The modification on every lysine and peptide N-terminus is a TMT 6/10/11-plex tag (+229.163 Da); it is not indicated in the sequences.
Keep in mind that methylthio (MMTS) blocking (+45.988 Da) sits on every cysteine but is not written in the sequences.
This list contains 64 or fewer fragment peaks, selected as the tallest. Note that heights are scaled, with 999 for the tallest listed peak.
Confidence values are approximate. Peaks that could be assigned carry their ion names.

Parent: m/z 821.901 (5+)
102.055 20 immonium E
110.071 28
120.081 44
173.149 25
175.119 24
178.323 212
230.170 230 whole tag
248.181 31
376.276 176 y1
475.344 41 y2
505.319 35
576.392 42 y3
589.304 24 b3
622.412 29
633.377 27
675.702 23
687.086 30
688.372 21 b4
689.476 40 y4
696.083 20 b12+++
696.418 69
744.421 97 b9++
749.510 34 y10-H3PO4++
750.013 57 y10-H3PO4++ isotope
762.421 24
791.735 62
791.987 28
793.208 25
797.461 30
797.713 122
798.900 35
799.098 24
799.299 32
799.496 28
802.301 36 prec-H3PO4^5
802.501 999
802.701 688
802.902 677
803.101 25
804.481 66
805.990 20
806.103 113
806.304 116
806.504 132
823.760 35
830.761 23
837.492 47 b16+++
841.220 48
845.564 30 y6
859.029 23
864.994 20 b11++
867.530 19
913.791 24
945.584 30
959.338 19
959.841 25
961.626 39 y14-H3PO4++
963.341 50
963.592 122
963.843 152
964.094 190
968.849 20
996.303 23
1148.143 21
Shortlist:
1) TEEVVVKEDLQKPVLDLKLS[+79.9663]GVLTVK [90%]
Modifications: phosphorylation on S20 | Calculated mass: 4104.4441 Da | Share of listed intensity explained: 17% | Organism: Mus musculus

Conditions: The sample analysed here came from Mus musculus. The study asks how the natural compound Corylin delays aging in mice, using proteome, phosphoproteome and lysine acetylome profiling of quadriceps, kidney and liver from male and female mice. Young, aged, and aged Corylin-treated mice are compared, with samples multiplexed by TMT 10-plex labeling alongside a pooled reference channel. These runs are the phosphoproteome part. Recorded for this sample: strain: C57BL/6J; material: quadriceps muscle; extract: TiO2 phosphopeptide enrichment (acetyl-lysine flow-through); sex: male; mixed groups: young, aged, aged + Corylin, pooled reference. Peptides were generated by digestion with trypsin. The experiment used Orbitrap Fusion Lumos as its mass spectrometer.